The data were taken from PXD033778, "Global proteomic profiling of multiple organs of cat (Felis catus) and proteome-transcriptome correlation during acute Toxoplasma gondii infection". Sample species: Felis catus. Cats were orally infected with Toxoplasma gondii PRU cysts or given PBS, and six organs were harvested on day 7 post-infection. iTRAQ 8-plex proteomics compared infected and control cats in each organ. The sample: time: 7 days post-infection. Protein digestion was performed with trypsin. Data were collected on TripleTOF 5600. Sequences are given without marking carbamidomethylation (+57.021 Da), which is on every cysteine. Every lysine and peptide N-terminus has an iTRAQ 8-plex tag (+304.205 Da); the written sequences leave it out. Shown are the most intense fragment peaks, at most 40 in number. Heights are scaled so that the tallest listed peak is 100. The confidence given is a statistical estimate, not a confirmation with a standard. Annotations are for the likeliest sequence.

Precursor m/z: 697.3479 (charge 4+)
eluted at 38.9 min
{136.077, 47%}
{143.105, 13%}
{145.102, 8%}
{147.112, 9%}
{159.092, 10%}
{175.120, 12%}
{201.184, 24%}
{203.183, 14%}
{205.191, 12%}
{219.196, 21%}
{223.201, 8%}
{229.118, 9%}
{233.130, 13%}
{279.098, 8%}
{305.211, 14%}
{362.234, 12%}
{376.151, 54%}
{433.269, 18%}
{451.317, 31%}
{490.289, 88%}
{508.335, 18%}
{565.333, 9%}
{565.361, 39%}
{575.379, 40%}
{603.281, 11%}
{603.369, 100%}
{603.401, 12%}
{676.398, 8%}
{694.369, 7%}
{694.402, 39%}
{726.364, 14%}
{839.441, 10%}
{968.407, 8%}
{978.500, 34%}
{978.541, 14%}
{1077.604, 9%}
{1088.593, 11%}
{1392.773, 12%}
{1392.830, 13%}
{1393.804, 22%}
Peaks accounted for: {"imm Y": 136.08, "internal DI": 229.12, "internal YD": 279.10, "intact tag": 305.21, "b1": 362.23, "internal PYD": 376.15, "b2": 433.27, "y1": 451.32, "b3": 490.29, "y2": 508.34, "y3": 565.36, "a4": 575.38, "b4": 603.37, "y4-18": 676.40, "y4": 694.40, "b7": 978.50, "b8": 1077.60}
Matches: {"GAGIPYDVQYSDIDYMEGGK": 0.99}
Mods: only the fixed ones | Chemical formula: C110[13C]14H188N28[15N]2O40S | Calculated mass: 2785.3730 Da | Intensity explained: 66% | Cleavages seen: 10 of 19 | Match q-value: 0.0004 | Protein match: Maltase (A0ABI7Z2L3) | Residues: 356-375 | Taxon: Felis catus | Measured neutral mass: 2785.362 Da | Stretches of unproven order: P5-D7, Q9-M16